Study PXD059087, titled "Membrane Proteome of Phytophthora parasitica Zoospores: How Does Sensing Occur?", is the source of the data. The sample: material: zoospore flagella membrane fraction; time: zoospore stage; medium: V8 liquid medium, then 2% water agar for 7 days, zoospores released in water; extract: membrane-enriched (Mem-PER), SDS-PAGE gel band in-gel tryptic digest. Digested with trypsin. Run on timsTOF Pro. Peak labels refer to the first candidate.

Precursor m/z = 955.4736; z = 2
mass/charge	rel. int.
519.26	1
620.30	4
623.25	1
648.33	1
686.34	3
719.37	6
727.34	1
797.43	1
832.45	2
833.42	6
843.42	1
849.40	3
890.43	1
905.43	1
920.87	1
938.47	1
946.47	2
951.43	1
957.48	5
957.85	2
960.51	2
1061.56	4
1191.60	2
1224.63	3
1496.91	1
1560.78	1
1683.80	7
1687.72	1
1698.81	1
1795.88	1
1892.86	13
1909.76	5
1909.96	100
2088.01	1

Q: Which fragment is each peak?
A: [(519.26, "y5"), (620.30, "y6 +T"), (719.37, "y7 +V"), (832.45, "y8 +I"), (960.51, "y9 +Q"), (1061.56, "y10 +T"), (1224.63, "y11 +Y"), (648.33, "y12^2 +A"), (1683.80, "y16"), (686.34, "b7"), (849.40, "b8 +Y"), (1191.60, "b11 +TQI"), (890.43, "y17-17^2"), (946.47, "precursor-18^2"), (1909.96, "precursor")]

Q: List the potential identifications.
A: IIGSDEAYTQIVTEGTGR
Conf.: probable

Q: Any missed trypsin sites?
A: No, none.

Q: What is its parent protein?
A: Thioredoxin (AM587_10017657, A0A0W8C7H2), residues 31 to 48 (other genes whose proteins hold it: 1).

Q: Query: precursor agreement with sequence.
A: We calculate m/z 955.4787, so the error is -5.4 ppm.

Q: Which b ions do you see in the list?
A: b7, b8 and b11.